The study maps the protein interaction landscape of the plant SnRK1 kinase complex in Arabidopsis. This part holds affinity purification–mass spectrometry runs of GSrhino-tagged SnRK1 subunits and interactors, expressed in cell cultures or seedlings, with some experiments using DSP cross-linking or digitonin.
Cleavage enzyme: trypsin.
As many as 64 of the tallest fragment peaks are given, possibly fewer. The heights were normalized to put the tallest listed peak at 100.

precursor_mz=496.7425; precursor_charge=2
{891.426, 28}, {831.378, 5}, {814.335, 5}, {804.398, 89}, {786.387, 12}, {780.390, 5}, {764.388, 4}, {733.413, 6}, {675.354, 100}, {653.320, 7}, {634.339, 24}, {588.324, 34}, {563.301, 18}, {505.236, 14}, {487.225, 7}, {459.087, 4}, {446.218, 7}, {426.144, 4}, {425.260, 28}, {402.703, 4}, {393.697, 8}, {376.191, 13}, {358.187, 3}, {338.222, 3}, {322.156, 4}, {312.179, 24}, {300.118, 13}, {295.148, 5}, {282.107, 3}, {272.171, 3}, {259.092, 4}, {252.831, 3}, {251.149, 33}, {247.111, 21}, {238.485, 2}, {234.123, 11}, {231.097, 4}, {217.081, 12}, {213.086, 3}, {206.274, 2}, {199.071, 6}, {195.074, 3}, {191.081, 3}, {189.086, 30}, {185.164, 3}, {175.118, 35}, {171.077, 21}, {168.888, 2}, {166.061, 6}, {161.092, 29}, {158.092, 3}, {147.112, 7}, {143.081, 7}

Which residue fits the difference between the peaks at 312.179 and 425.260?
Delta = 113.081; match: leucine or isoleucine (L/I) (residue mass 113.084).

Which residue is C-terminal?
That is arginine (R).

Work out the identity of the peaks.
158.092: y1-NH3+
161.092: a2+
171.077: b2-H2O+
175.118: y1+
189.086: b2+
199.071: SE-H2O internal
217.081: SE internal
251.149: LH internal
295.148: y2-NH3+
300.118: b3-H2O+
312.179: y2+
393.697: y6-H2O++
402.703: y6++
425.260: y3+
446.218: y7++
588.324: y4+
675.354: y5+
786.387: y6-H2O+
804.398: y6+
891.426: y7+

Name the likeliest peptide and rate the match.
TSESYLHR
Probability correct: 99%